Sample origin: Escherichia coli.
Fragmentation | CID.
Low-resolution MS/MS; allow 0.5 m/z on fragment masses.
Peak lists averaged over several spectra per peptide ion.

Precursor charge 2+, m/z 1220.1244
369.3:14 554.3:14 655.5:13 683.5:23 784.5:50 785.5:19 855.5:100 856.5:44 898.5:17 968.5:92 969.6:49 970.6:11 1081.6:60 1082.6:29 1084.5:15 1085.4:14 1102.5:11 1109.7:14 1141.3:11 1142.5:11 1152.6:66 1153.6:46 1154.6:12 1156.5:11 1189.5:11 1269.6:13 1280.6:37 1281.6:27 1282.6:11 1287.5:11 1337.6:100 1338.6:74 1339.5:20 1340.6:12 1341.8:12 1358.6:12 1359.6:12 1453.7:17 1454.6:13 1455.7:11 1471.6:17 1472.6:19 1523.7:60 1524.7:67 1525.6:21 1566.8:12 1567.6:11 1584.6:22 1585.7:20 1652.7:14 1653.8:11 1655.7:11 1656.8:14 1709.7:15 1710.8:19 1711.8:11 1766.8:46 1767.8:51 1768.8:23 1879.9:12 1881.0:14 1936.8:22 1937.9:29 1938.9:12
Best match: FGQGLGLGGEWGGAALLATENAPPR
Confidence: 99%
Chemical formula: C109H167N31O33 | Theoretical neutral mass: 2438.2343 Da | Residues the ladder does not order: F1-L5, G13-A14, N21-A22, P23-R25
Fragment assignments:
1337.6,y14
855.5,y8 or y17^2+
968.5,y9
1338.6,y14 M+1
1524.7,y15 M+1
1152.6,y11
1523.7,y15
1081.6,y10
1767.8,y18 M+1
784.5,y7
969.6,y9 M+1
1766.8,y18
1153.6,y11 M+1
1280.6,y13
1082.6,y10 M+1
1937.9,y20 M+1
1281.6,y13 M+1
683.5,y6
1936.8,y20
1584.6,b17
1585.7,b17 M+1
785.5,y7 M+1
1472.6,b16 M+1
1710.8,y17 M+1
1453.7,b16-H2O
1471.6,b16
898.5,b10-H2O
1709.7,y17
1084.5,b11-H2O
554.3,y5
1652.7,y16
369.3,y3
1881.0,y19 M+1
1269.6,b14-H2O
1454.6,b16-H2O M+1
655.5,b7-H2O
1358.6,b15
1566.8,b17-H2O
1359.6,b15 M+1
1879.9,y19
1655.7,b18
1287.5,b14
1653.8,y16 M+1
1102.5,b11